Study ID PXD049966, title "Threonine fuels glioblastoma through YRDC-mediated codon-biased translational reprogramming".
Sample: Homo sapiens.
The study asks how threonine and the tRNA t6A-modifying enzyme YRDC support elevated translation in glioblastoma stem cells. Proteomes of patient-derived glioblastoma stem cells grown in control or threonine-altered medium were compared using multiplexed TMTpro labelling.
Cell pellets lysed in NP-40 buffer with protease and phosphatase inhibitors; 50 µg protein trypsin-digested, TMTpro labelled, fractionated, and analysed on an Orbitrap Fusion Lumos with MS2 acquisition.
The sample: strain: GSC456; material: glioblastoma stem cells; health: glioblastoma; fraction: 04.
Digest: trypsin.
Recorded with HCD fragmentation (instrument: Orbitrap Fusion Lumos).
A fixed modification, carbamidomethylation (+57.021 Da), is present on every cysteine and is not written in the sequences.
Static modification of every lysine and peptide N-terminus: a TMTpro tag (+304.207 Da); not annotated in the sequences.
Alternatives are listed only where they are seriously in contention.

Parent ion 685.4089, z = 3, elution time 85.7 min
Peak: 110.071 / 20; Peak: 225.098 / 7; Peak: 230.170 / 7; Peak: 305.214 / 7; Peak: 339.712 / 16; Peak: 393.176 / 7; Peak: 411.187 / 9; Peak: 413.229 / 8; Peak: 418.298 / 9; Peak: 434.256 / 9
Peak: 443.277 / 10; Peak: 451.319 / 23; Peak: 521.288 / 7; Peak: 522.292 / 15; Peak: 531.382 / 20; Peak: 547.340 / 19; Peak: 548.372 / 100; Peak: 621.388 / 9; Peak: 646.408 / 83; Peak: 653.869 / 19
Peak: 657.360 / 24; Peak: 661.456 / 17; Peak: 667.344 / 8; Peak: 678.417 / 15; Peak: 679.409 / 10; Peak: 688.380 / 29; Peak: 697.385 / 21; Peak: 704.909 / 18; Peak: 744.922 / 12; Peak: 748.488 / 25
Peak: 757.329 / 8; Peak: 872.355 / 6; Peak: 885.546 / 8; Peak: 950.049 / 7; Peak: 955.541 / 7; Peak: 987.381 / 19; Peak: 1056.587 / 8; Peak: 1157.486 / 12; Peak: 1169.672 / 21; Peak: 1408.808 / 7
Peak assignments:
451.319 → y1
548.372 → y2
661.456 → y3
748.488 → y4
885.546 → y5
443.277 → y5++
1408.808 → y10
704.909 → y10++
434.256 → b1
547.340 → b2
646.408 → b3
955.541 → b6
1056.587 → b7
1169.672 → b8
653.869 → b9++
697.385 → b10++
688.380 → b10-H2O++
744.922 → b11-H2O++
679.409 → precursor-H2O+++
225.098 → HS internal
411.187 → PPDT internal
110.071 → imm(H)
305.214 → cleaved tag
Match: ELVPPDTLHSLPK
Confidence in the match: near certain, 99%
Mods: only the fixed ones
Formula: C82[13C]14H158N18[15N]4O26
Monoisotopic mass: 2053.2069 Da
Intensity explained: 71%
Bonds covered: 10 of 12
Protein match: Rho guanine nucleotide exchange factor 1 (ARHGEF1, Q92888)
Organism: Homo sapiens
Precursor neutral mass: 2053.205 Da
Order not shown by the fragments: P4-D6